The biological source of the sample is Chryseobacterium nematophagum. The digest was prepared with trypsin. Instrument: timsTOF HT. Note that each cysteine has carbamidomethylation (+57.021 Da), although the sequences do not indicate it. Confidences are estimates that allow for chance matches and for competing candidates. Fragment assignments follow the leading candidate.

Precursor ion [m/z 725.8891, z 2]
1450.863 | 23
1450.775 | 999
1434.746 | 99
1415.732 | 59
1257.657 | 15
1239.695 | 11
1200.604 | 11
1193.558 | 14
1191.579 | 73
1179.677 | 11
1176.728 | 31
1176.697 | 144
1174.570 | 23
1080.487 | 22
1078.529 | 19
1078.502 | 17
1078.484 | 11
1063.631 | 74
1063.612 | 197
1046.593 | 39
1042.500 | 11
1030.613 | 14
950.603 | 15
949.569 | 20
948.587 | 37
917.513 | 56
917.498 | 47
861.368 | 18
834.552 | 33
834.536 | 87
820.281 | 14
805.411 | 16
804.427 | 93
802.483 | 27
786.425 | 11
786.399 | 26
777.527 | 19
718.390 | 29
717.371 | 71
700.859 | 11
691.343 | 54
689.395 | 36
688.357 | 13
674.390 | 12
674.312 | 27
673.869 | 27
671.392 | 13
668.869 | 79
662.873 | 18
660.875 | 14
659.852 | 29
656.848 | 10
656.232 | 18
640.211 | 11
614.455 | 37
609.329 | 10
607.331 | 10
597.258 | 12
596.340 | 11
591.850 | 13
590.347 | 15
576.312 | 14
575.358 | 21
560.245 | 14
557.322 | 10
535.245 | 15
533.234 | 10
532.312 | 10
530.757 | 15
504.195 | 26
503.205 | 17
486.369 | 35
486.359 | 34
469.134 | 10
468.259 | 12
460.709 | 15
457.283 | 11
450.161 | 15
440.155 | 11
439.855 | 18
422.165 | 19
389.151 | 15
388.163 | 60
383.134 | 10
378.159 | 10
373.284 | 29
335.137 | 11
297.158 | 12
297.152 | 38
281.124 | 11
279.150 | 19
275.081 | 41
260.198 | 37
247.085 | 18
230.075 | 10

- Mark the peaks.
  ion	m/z
y2	260.198
y3	373.284
y4	486.369
y5	614.455
y6	777.527
y7	834.552
y8	948.587
y9	1063.612
y9^2	532.312
y10	1176.697
y11^2	668.869
b2	275.081
b3	388.163
b9	1078.502
b10	1191.579
y9-NH3	1046.593
y11-H2O^2	659.852
b7-NH3	820.281
b9-H2O^2	530.757
b10-NH3	1174.570
a2	247.085
p-NH3^2	717.371
p	1450.775
NGY internal	335.137
CID internal	389.151
DNGY internal	450.161

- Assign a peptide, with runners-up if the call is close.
  1) NCIDNGYKLILK (secure, 99%)